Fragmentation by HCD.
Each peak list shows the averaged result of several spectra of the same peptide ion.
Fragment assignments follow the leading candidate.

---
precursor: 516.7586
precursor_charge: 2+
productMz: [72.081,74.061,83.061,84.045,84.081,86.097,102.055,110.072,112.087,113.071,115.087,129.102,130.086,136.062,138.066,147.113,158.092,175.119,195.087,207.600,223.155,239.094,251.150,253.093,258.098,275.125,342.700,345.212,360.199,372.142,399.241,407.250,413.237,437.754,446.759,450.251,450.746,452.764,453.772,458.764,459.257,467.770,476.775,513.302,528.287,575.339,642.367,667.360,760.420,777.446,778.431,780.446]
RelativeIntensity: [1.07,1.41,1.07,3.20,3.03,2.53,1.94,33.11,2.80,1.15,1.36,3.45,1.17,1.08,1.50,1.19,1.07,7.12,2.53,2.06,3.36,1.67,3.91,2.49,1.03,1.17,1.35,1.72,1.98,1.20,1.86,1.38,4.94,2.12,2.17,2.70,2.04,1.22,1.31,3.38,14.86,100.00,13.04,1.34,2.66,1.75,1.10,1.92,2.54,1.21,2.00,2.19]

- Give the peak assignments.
  Imm-V 72.081; Imm-Q-NH3 84.045; Imm-L/I 86.097; Imm-H 110.072; Imm-R-NH3 112.087; y1-NH3 158.092; y1 175.119; a2 223.155; b2 251.150; y6-H3PO4 2+ 342.700; y3 360.199; y7-H3PO4 2+ 399.241; b3 407.250; precursor-H3PO4 2+ 467.770; y5-H3PO4 528.287; b5-H3PO4 575.339; b7-H3PO4 760.420

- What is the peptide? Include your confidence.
  HLRVS(+79.97)GQR (confidence 99%)

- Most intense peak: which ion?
  m/z 467.770, ion precursor-H3PO4 2+, the whole peptide after loss of phosphoric acid.

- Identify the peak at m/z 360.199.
  The ion at m/z 360.199 is y3, corresponding to the last 3 residues (GQR), charge 1+.